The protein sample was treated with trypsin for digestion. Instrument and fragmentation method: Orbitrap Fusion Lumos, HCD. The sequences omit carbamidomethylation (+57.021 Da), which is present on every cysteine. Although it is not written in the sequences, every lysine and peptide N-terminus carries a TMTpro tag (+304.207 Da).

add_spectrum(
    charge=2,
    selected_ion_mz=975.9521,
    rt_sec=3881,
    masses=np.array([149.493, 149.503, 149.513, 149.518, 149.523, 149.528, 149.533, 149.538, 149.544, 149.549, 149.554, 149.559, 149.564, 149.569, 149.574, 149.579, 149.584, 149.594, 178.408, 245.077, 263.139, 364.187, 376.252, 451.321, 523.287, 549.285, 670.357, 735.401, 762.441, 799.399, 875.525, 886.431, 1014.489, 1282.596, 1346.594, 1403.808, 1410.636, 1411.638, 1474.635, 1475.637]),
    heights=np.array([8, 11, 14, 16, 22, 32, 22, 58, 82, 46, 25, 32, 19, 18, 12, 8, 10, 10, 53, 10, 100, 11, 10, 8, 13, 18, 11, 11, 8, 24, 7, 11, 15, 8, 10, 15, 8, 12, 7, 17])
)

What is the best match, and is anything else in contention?
AM[Oxidation]FESQSEDELTPF (high, 99%)

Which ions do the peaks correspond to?
* 263.139 = y(2)+ +PF
* 364.187 = y(3)+ +T
* 376.252 = b(1)+ +A
* 523.287 = b(2)+ +M[Oxidation]
* 670.357 = b(3)+ +F
* 799.399 = b(4)+ +E
* 886.431 = b(5)+ +S
* 1014.489 = b(6)+ +Q
* 1474.635 = b(10)+
* 735.401 = b(4)-CH4SO+
* 1410.636 = b(10)-CH4SO+
* 1411.638 = b(10)-CH4SO+ 13C

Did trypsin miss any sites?
None were missed.

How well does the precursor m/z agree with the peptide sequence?
The calculated m/z comes out at 975.9517, for an error of +0.4 ppm.

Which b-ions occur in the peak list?
b1, b2, b3, b4, b5, b6 and b10.